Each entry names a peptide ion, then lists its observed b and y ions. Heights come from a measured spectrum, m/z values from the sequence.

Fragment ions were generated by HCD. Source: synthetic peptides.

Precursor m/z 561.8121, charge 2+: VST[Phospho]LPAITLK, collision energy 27
147.113 40 y1
187.108 150 b2
260.197 20 y2
321.713 270 y6(2+)
361.245 90 y3
368.122 120 b3
378.255 20 y7(2+)
474.329 20 y4
481.206 30 b4
512.278 60 y9(2+)
545.366 30 y5
642.419 999 y6
755.503 130 y7
936.517 90 y8
1023.549 130 y9

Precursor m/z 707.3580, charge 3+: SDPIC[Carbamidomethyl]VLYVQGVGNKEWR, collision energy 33
175.119 198 y1
203.066 229 b2
300.119 416 b3
361.198 500 y2
395.204 42 y6(2+)
413.203 52 b4
444.738 42 y7(2+)
473.249 42 y8(2+)
490.241 166 y3
537.278 177 y9(2+)
573.234 31 b5
586.812 260 y10(2+)
618.336 42 y4
668.344 395 y11(2+)
724.886 562 y12(2+)
732.379 114 y5
774.420 323 y13(2+)
789.400 864 y6
854.435 989 y14(2+)
888.469 250 y7
910.977 250 y15(2+)
945.490 999 y8
959.504 125 y16(2+)
1073.549 864 y9
1172.617 552 y10
1335.680 406 y11
1448.765 177 y12

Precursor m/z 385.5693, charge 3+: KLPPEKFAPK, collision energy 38
147.113 302 y1
242.186 57 b2
244.166 999 y2
315.203 245 y3
339.239 57 b3
408.734 170 y7(2+)
457.261 113 y8(2+)
462.271 189 y4
590.366 151 y5
719.409 94 y6
816.461 321 y7

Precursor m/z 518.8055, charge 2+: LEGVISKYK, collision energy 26
147.113 40 y1
243.134 470 b2
300.155 150 b3
310.176 50 y2
319.697 10 y5(2+)
397.742 130 y7(2+)
399.224 100 b4
438.271 30 y3
462.263 150 y8(2+)
512.308 20 b5
525.303 170 y4
638.387 390 y5
737.456 60 y6
794.477 999 y7
890.498 30 b8
923.520 190 y8

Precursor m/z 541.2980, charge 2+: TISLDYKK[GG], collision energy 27
215.139 290 b2
261.156 20 y1
302.171 60 b3
389.251 60 y2
434.232 20 y6(2+)
490.774 10 y7(2+)
552.314 110 y3
667.341 170 y4
780.425 100 y5
867.457 999 y6

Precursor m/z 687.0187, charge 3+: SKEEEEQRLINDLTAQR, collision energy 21
216.134 360 b2
345.177 90 b3
374.215 30 y3
474.219 80 b4
475.262 90 y4
508.736 30 b8(2+)
565.278 140 b9(2+)
588.346 190 y5
603.262 50 b5
621.820 460 b10(2+)
664.376 260 y11(2+)
678.841 120 b11(2+)
703.373 70 y6
728.897 200 y12(2+)
732.305 110 b6
736.355 280 b12(2+)
792.897 120 b13(2+)
793.418 290 y13(2+)
817.416 290 y7
857.940 290 y14(2+)
922.461 999 y15(2+)
930.500 40 y8

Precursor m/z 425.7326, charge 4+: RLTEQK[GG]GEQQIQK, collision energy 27
147.113 579 y1
270.192 639 b2
275.171 370 y2
371.240 659 b3
388.255 519 y3
500.283 999 b4
516.314 460 y4
528.775 649 b8(2+)
536.791 470 y8(2+)
592.805 370 b9(2+)
628.341 689 b5
644.373 280 y5
656.834 240 b10(2+)